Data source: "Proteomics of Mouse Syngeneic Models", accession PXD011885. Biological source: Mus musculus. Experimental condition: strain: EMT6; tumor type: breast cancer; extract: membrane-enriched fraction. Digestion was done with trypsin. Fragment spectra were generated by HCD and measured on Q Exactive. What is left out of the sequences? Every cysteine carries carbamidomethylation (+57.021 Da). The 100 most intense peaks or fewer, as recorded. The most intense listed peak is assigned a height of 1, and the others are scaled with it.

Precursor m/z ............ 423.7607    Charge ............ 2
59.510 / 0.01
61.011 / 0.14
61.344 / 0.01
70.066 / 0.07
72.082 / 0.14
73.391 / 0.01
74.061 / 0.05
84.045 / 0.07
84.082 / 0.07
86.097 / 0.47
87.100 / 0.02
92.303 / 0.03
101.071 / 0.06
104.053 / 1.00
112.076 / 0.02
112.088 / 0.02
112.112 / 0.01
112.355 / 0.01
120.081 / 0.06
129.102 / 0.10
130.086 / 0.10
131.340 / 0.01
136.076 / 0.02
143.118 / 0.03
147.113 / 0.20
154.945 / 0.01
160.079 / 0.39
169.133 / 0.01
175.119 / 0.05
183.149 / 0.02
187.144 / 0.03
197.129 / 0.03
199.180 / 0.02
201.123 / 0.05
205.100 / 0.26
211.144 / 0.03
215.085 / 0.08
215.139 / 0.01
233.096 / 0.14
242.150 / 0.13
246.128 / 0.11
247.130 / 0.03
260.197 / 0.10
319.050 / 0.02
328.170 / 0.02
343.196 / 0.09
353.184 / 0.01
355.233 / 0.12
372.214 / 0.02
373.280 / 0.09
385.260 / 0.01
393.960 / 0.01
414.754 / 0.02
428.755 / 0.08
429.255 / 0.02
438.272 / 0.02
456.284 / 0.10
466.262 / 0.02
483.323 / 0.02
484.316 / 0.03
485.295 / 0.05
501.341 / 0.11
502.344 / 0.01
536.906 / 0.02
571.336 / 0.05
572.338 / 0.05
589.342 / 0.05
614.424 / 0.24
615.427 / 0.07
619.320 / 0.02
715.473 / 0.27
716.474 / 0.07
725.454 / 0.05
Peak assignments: 147.113 y1 +K, 260.197 y2 +I, 373.280 y3 +L, 501.341 y4 +Q, 614.424 y5 +L, 715.473 y6 +T, 233.096 b2 +MT, 129.102 y1-H2O, 130.086 y1-NH3, 484.316 y4-NH3, 215.085 b2-H2O, 328.170 b3-H2O, 205.100 a2, 414.754 p-H2O(2+), 187.144 internal TL-CO, 197.129 internal TL-H2O, 215.139 internal TL, 242.150 internal LQ, 343.196 internal TLQ, 355.233 internal LQL, 456.284 internal TLQL, 74.061 immonium T, 84.045 immonium Q-NH3, 84.082 immonium K-NH3, 86.097 immonium L/I, 101.071 immonium Q, 104.053 immonium M, 87.100 immonium L/I isotope, 502.344 y4 isotope, 615.427 y5 isotope, 716.474 y6 isotope
Putative peptide: MTLQLIK [confident]
Mods: none; Error: +2.8 ppm; Protein match: Suppressor of SWI4 1 homolog (Ppan, Q91YU8); Precursor neutral mass: 845.507 Da; Residues the ladder does not order: none